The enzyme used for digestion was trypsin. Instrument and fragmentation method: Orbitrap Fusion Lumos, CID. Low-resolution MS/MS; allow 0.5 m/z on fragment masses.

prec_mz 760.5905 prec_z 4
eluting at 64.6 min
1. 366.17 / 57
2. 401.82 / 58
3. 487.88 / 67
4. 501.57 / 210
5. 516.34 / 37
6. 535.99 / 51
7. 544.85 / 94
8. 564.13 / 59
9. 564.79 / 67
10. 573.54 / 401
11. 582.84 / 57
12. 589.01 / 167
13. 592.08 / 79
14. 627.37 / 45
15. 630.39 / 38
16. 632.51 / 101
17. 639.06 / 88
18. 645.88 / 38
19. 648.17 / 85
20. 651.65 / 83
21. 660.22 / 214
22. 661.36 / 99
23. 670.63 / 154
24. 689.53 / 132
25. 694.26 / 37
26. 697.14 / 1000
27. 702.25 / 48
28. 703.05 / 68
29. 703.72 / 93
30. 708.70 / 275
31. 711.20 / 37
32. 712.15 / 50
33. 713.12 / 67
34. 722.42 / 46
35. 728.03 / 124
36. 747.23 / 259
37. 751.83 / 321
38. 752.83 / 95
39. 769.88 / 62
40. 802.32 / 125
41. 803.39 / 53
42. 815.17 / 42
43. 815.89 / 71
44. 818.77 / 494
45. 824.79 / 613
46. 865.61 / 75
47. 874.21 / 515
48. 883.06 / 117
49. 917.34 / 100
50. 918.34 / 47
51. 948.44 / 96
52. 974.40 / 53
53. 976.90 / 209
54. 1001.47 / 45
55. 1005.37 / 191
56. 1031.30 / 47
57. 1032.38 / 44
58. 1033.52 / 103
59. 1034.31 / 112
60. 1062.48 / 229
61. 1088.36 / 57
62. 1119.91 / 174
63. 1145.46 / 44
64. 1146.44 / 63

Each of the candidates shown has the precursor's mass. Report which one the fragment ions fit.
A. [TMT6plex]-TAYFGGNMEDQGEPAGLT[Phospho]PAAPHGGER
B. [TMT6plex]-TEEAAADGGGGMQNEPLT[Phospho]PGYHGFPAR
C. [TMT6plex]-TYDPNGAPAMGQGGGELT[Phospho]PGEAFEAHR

B, peptide [TMT6plex]-TEEAAADGGGGMQNEPLT[Phospho]PGYHGFPAR. b and y ions matched in the spectrum: 3 for A, 24 for B and 3 for C.

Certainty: 0.95
Matched peaks: 544.85 b10++; 632.51 y16+++; 648.17 y11++ or y12-H3PO4++; 660.22 b4; 661.36 b4 iso1; 689.53 y19+++; 697.14 y12++; 802.32 b6; 803.39 b6 iso1; 818.77 y14++; 824.79 b15++; 917.34 b7; 918.34 b7 iso1; 974.40 b8; 976.90 y17++; 1001.47 y9; 1005.37 y18++; 1031.30 b9; 1033.52 y19++; 1088.36 b10; 1119.91 y21++; 1145.46 b11